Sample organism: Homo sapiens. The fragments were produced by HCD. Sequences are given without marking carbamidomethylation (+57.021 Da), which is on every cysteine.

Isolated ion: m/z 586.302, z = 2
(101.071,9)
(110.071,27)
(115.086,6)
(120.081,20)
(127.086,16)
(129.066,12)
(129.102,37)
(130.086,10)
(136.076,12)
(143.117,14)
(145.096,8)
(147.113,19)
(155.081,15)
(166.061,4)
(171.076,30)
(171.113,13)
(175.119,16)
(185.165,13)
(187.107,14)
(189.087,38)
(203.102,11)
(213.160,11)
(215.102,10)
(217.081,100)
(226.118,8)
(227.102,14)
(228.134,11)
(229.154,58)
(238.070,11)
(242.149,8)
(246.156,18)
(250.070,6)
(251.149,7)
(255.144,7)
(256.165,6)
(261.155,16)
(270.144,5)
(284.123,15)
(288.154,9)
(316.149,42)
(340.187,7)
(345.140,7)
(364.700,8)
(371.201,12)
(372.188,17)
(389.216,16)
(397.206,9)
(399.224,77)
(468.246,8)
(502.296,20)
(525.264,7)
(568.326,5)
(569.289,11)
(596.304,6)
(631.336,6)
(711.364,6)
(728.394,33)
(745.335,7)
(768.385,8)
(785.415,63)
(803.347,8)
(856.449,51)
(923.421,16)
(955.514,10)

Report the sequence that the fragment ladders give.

The precursor, m/z 586.302 with charge state 2+, has neutral mass 1170.589 Da.

y ladder (C-terminus first), start = water + proton (19.018):
y1 147.113: +128.095 = K
y2 261.155: +114.042 = N
y3 389.216: +128.061 = Q
y4 502.296: +113.080 = L/I
y5 631.336: +129.040 = E
y6 728.394: +97.058 = P
y7 785.415: +57.021 = G
y8 856.449: +71.034 = A
y9 955.514: +99.065 = V
From the last y ion to the intact peptide (MH+): 216.08 = possibly D + T, or E + S

b ladder as read from the N-terminus, with a proton (1.007) as the base:
b2 217.081: +216.074 = possibly D + T, or E + S
b3 316.149: +99.068 = V

Combined: {216.074}VAGPELQNK. These steps give only the mass of each gap. L stands for leucine or isoleucine, which have the same mass.

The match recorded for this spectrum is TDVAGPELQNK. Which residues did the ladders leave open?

216.074: TD, 216.075 by calculation
Whole peptide: calculated 1170.588 Da, measured 1170.589.

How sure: 99%
Annotated peaks:
- 217.081: b2
- 785.415: y7
- 856.449: y8
- 316.149: b3
- 189.087: a2
- 129.102: y1-H2O
- 728.394: y6
- 502.296: y4
- 147.113: y1
- 372.188: y3-NH3
- 389.216: y3
- 127.086: int. GP-CO
- 261.155: y2
- 155.081: int. GP
- 284.123: int. GPE
- 187.107: int. DV-CO
- 143.117: int. VA-CO
- 227.102: int. PE
- 171.113: int. VA
- 129.066: int. AG
- 371.201: y3-H2O
- 228.134: int. VAG
- 215.102: int. DV
- 130.086: y1-NH3
- 955.514: y9
- 288.154: a3
- 397.206: int. GPEL
- 101.071: imm Q
- 226.118: int. AGP
- 468.246: int. PELQ
- 242.149: int. LQ
- 768.385: y7-NH3
- 364.700: y6++
- 340.187: int. PEL
- 631.336: y5
- 711.364: y6-NH3